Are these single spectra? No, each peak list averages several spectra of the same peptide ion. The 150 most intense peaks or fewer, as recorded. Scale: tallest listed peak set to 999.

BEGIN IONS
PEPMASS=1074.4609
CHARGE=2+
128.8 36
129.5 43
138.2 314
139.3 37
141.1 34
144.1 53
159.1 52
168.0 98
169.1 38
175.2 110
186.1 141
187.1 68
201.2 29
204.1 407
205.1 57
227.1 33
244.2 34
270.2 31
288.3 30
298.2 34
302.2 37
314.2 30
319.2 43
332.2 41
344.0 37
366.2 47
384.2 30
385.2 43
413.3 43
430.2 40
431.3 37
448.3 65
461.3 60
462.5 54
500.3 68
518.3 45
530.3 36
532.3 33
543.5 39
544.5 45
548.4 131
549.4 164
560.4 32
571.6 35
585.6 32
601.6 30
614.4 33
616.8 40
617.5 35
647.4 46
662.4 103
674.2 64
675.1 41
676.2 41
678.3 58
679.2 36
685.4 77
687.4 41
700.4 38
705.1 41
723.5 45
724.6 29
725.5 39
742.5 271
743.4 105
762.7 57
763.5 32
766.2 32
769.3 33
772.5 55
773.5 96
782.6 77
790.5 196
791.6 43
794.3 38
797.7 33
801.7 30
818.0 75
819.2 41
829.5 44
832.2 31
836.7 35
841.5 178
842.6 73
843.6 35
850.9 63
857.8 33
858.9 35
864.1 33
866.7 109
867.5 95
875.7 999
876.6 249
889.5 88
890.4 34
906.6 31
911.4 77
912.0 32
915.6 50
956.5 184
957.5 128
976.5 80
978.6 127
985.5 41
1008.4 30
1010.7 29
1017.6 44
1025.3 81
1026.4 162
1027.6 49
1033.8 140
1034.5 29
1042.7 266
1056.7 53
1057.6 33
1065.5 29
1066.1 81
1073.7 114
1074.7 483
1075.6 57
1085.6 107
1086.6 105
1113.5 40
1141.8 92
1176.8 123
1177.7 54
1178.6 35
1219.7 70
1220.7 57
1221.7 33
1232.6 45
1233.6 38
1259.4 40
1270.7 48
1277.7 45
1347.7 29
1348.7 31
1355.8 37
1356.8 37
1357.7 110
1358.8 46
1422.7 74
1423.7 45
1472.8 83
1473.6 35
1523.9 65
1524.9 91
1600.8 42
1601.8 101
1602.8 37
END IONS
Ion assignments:
| m/z | ion |
|---|---|
| 175.2 | y1 +R |
| 549.4 | y5 |
| 662.4 | y6 +L |
| 790.5 | y7 +Q |
| 889.5 | y8 +V |
| 1141.8 | y10 +DH |
| 1270.7 | y11 +E |
| 1357.7 | y12 +S |
| 1472.8 | y13 +D |
| 1601.8 | y14 +E |
| 319.2 | b3 +NGM(+15.99) |
| 448.3 | b4 +E |
| 532.3 | y5-NH3 |
| 772.5 | y7-H2O |
| 302.2 | b3-NH3 |
| 430.2 | b4-H2O |
| 530.3 | b5-NH3 |
| 144.1 | a2 |
| 773.5 | y7-NH3 or b7-H2O |
| 791.6 | y7 13C |
| 890.4 | y8 13C |
| 1358.8 | y12 13C |
| 1473.6 | y13 13C |
| 1602.8 | y14 13C |
Hits:
1. NGM(+15.99)EVEDSEDHVQLSTADR - 99%
Mods: oxidation on M3 | Elemental formula: C84H134N26O38S | Backbone bonds with an ion: 12 of 18 | Order not shown by the fragments: N1-M3, D10-H11, S15-D18

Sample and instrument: The specimen is from Zea mays. Dissociation method: HCD. MS2 resolution: low (0.5 m/z tolerance).